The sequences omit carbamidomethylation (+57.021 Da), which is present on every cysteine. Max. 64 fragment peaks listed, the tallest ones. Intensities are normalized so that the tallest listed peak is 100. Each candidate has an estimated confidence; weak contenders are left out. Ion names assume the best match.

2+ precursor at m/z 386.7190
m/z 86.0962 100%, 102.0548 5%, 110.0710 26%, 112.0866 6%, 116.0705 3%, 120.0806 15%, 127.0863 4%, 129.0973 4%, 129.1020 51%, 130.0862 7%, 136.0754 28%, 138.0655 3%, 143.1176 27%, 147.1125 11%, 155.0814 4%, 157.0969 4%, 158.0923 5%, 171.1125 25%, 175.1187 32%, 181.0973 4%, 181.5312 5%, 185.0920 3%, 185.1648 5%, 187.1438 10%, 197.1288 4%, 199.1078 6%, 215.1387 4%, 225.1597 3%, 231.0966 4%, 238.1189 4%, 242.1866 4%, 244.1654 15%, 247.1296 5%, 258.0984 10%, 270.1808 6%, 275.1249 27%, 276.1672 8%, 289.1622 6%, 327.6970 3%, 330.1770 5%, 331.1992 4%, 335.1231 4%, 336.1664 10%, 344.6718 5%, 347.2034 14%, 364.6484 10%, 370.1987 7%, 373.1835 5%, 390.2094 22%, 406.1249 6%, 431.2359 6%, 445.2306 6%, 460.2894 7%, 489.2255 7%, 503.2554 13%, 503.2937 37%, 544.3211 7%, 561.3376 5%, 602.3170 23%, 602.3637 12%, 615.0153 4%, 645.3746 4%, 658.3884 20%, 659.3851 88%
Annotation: 86.0962 -> imm(L/I), 175.1187 -> y(1), 143.1176 -> a(2), 171.1125 -> b(2), 503.2554 -> y(4), 289.1622 -> y(2), 270.1808 -> b(3), 112.0866 -> imm(R-NH3), 158.0923 -> y(1)-NH3, 330.1770 -> y(6)^2, 242.1866 -> a(3)
Call: LGVDVNR, probability 90%
Mods: none; Elemental formula: C32H57N11O11; Bond coverage: 5 of 6; Neutral mass: 771.423 Da
Probably mixed in: IGVITNR [z=2] - 390.2094 -> y(3), 503.2937 -> y(4), 602.3637 -> y(5), 659.3851 -> y(6)

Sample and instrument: The sample was sourced from Homo sapiens. Recorded for this sample: strain: JVM2; material: nuclear protein extract; genotype: BioID2 only (control); treatment: doxycycline 0.1 ug/mL and biotin 50 uM; time: 24 h; extract: streptavidin pull-down of biotinylated proteins. The protein sample was treated with trypsin for digestion. MS instrument: Orbitrap Fusion Lumos | fragmentation: HCD.